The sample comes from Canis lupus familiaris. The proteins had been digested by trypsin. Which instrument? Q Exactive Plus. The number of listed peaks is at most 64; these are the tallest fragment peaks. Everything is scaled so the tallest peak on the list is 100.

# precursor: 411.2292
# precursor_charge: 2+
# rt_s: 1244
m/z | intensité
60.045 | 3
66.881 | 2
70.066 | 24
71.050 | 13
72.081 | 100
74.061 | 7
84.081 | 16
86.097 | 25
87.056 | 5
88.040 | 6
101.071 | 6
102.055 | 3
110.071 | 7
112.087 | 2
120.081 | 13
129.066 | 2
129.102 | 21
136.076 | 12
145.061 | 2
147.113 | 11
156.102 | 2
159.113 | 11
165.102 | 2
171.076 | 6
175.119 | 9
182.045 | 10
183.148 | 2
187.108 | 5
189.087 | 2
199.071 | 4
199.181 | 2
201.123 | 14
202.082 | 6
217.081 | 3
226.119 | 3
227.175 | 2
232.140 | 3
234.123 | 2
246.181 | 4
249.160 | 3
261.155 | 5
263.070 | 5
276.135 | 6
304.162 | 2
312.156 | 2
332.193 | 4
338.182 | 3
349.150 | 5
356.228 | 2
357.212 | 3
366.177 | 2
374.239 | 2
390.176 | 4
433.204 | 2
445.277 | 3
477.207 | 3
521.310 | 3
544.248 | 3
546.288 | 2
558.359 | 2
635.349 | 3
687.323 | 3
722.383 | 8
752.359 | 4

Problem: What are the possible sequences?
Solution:
#1 VSNFQVK	99%

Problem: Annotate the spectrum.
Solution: 60.045 -> imm S, 72.081 -> imm V, 84.081 -> imm K-NH3, 87.056 -> imm N, 101.071 -> imm Q, 120.081 -> imm F, 129.102 -> y1-H2O, 147.113 -> y1, 159.113 -> a2, 187.108 -> b2, 246.181 -> y2, 261.155 -> y4^2, 349.150 -> int. SNF, 356.228 -> y3-H2O, 357.212 -> y3-NH3, 374.239 -> y3, 390.176 -> int. NFQ, 477.207 -> int. SNFQ, 521.310 -> y4, 635.349 -> y5, 722.383 -> y6